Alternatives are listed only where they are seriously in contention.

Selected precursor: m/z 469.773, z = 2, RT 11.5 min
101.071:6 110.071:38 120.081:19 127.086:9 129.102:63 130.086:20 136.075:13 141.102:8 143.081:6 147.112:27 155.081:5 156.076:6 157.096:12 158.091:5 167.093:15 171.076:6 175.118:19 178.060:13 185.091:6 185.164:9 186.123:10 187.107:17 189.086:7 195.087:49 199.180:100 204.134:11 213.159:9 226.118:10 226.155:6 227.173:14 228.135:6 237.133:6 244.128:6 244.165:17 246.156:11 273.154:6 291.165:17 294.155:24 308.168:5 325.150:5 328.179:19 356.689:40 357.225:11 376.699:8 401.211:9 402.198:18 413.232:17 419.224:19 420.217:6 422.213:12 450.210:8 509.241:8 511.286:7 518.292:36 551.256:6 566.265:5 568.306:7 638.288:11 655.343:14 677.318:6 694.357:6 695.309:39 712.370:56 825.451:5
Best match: LIGHVQSGK [secure, 99%]
Protein: Ede1 protein (DASC09_058940, A0AAV5QWL4); Residues: 84-92; Observed mass: 937.531 Da; Stretches of unproven order: none
Fragment annotation:
- 101.071: Q immonium
- 110.071: H immonium
- 129.102: y1-H2O
- 130.086: y1-NH3
- 147.112: y1
- 167.093: internal-GH-CO
- 186.123: y2-H2O
- 187.107: y2-NH3
- 195.087: internal-GH
- 199.180: a2
- 204.134: y2
- 227.173: b2
- 228.135: internal-VQ
- 237.133: internal-HV
- 273.154: y3-H2O
- 291.165: y3
- 294.155: internal-GHV
- 308.168: internal-IGH
- 328.179: y6++
- 356.689: y7++
- 401.211: y4-H2O
- 402.198: y4-NH3
- 413.232: y8++
- 419.224: y4
- 422.213: internal-GHVQ
- 518.292: y5
- 655.343: y6
- 694.357: y7-H2O
- 712.370: y7
- 825.451: y8

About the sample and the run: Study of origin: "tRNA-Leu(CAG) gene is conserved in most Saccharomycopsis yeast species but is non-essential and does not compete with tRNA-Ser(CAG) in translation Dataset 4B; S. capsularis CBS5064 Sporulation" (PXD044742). The sample was taken from Saccharomycopsis capsularis. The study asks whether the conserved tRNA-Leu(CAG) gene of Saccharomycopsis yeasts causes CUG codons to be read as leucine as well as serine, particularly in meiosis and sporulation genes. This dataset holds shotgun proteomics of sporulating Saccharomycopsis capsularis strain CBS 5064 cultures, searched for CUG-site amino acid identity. Sample conditions: strain: CBS 5064; material: cells; treatment: sporulation conditions; medium: YM agar; time: 24 days at 25 °C. The proteins were cleaved with trypsin. Mass spectrometer: Q Exactive. Fragmentation method: HCD.